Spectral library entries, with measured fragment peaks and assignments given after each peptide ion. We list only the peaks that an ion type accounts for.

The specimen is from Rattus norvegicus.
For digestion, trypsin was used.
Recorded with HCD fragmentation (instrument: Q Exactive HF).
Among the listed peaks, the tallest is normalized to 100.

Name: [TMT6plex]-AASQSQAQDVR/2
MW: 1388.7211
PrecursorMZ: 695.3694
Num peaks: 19
175.119 35 y1
230.170 16 whole tag
257.161 6 y2-NH3
273.213 8 a1
274.187 100 y2
301.209 15 b1
372.245 7 b2
587.335 7 b4
674.368 6 b5
686.366 7 p-H2O(2+)
686.860 10 p-NH3(2+)
802.439 5 b6
803.410 7 y7
873.471 8 b7
1001.516 8 b8
1018.506 5 y9
1089.528 6 y10
1116.548 51 b9
1215.612 5 b10
Conf.: 99%

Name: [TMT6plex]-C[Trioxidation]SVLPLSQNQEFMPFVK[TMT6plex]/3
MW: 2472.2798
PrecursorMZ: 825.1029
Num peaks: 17
120.081 11 immonium F
183.150 10 internal LP-CO
211.145 10 internal LP
230.170 12 whole tag
360.236 11 y4(2+)
376.277 36 y1
381.166 11 b1
468.200 9 b2
475.344 12 y2
539.271 28 a3
549.255 32 b3-H2O
567.265 53 b3
622.415 8 y3
680.351 30 b4
719.467 100 y4
850.509 17 y5
997.577 16 y6
Conf.: 90%